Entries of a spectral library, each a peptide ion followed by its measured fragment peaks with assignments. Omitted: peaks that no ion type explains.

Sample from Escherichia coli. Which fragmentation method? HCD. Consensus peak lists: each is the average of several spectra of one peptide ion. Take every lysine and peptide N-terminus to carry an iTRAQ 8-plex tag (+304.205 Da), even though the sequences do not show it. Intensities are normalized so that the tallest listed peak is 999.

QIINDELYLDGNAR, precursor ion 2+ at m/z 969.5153
136.077, 80 (imm. Y) / 158.093, 61 (y1-NH3) / 175.120, 225 (y1) / 305.211, 136 (whole tag)
405.276, 90 (a1) / 417.223, 999 (y4) / 433.271, 818 (b1) / 518.361, 73 (a2)
532.252, 66 (y5) / 546.356, 246 (b2) / 659.438, 109 (b3) / 808.399, 72 (y7)
888.508, 87 (b5) / 921.481, 89 (y8) / 961.004, 86 (p-NH3++) / 1017.553, 82 (b6)
1050.529, 185 (y9) / 1165.554, 49 (y10) / 1279.600, 130 (y11) / 1392.687, 191 (y12)
1505.776, 189 (y13)
Assignment confidence: 99%

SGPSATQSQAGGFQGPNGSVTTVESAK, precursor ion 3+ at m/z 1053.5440
101.072, 224 (imm. Q) / 305.210, 578 (whole tag) / 392.244, 308 (b1) / 451.320, 999 (y1)
522.353, 193 (y2) / 609.389, 400 (y3) / 704.385, 354 (b5) / 738.427, 380 (y4)
805.435, 197 (b6) / 837.496, 215 (y5) / 933.495, 385 (b7) / 938.544, 267 (y6)
1039.602, 576 (y7) / 1148.584, 326 (b9) / 1219.614, 260 (b10) / 1333.652, 312 (b12)
1608.780, 288 (b14) / 1665.830, 295 (b15)
Assignment confidence: 99%

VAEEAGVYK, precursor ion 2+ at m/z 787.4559
136.077, 205 (imm. Y) / 305.212, 505 (whole tag) / 376.288, 186 (a1) / 404.281, 999 (b1)
451.319, 589 (y1) / 475.320, 265 (b2) / 604.363, 272 (b3) / 614.383, 283 (y2)
733.408, 259 (b4) / 804.449, 126 (b5) / 861.468, 322 (b6) / 960.535, 239 (b7)
1170.636, 247 (y8)
Assignment confidence: 99%